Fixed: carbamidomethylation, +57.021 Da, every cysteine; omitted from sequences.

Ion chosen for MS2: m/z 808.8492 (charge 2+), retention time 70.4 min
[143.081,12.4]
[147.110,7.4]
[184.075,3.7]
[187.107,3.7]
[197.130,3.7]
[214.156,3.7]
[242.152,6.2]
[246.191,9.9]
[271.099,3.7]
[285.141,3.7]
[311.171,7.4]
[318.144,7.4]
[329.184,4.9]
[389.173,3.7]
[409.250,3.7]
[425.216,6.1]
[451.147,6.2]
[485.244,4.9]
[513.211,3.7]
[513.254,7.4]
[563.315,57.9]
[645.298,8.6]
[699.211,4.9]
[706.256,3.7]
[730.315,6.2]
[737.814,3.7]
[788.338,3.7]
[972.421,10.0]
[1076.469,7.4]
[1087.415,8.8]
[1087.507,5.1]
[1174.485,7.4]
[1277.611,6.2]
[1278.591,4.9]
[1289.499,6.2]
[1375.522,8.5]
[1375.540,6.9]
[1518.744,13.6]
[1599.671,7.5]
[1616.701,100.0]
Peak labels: 409.250 y3, 563.315 y5, 730.315 y6, 972.421 y8, 1174.485 y10, 1375.540 y12, 737.814 y13++, 143.081 b2, 242.152 b3, 329.184 b4, 311.171 b4-H2O, 425.216 b5-H2O, 214.156 a3, 1616.701 precursor, 318.144 PGY internal
Rank 1: AAVSNSDNQS(+79.97)PGYVK
Confidence: 98%
Close rivals: n/a
Modifications: phosphorylation on S10; Error: -2.5 ppm; Explained intensity: 62%; Backbone bonds with an ion: 8 of 14; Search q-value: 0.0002; Order not shown by the fragments: S6-D7, N8-Q9, P11-G12, Y13-K15

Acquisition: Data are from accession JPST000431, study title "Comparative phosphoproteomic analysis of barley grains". Experimental condition: organism: Hordeum vulgare; material: seed embryo; extract: phosphopeptide enrichment (HAMMOC). Digestion was done with trypsin. Recorded on TripleTOF 5600.